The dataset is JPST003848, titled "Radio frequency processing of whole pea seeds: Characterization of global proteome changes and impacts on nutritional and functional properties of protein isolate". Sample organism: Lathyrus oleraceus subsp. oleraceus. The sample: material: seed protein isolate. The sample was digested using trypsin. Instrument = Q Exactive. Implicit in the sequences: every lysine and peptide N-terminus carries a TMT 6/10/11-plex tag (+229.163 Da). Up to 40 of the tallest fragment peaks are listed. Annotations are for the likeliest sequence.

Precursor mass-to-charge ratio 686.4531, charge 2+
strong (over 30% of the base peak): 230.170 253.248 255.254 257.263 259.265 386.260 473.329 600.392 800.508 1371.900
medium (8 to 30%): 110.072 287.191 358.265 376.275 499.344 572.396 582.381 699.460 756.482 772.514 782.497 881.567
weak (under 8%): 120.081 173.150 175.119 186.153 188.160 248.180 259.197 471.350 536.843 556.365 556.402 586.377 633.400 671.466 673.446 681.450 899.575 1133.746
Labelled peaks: y1 +K at 376.275; y2 +P at 473.329; y3 +V at 572.396; y4 +T at 673.446; y5 +V at 772.514; b1 +G at 287.191; b2 +V at 386.260; b3 +L at 499.344; b4 +T at 600.392; b5 +V at 699.460; b6 +T at 800.508; b7 +V at 899.575; b4-H2O at 582.381; b5-H2O at 681.450; b6-H2O at 782.497; b7-H2O at 881.567; a1 at 259.197; a2 at 358.265; a3 at 471.350; a5 at 671.466; p at 1371.900; intact tag at 230.170
Putative peptide: GVLTVTVPK, probability 99%
Modified residues: only the fixed ones
Chemical formula: C58[13C]8H116N12[15N]2O16
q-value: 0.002
Residues the ladder does not order: none